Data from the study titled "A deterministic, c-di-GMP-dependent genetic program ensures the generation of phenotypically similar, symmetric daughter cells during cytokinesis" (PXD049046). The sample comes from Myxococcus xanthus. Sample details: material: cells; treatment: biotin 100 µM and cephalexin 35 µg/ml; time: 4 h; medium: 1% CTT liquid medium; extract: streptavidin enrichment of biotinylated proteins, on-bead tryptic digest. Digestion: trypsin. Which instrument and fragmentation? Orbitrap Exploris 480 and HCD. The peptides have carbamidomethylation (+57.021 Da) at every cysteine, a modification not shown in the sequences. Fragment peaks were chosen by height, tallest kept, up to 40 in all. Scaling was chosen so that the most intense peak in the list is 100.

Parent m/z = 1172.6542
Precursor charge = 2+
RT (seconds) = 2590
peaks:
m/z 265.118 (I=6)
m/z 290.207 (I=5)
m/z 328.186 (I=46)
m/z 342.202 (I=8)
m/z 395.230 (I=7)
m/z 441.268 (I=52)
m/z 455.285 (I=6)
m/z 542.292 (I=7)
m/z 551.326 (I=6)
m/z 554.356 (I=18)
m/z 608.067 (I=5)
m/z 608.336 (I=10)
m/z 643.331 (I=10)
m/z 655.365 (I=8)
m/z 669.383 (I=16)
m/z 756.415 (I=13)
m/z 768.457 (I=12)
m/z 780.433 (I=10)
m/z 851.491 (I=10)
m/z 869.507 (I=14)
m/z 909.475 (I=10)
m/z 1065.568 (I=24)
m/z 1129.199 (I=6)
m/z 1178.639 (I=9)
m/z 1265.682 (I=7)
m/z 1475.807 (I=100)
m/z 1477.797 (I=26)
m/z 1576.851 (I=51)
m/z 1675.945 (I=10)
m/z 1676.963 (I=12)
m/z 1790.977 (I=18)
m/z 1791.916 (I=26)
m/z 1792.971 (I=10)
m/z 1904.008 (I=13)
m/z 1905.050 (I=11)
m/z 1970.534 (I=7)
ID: DVLLLDVTPLSLGVETAGGVFTK (0.99)
Calculated monoisotopic mass: 2343.2937 Da; Error: +0.1 ppm; Share of listed intensity explained: 75%; Bonds covered: 14 of 22; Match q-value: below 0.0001; From protein: Chaperone protein DnaK (dnaK, P95334); Residues: 387-409; Species: Myxococcus xanthus
Fragment annotation:
328.186,b3
342.202,internal-LLD
395.230,y3
441.268,b4
455.285,internal-LLLD
551.326,y5
554.356,b5
608.336,y6
669.383,b6
768.457,b7
780.433,y8
851.491,b8-18
869.507,b8
909.475,y9
1065.568,y11
1178.639,y12
1265.682,y13
1475.807,y15
1576.851,y16
1675.945,y17
1790.977,y18
1904.008,y19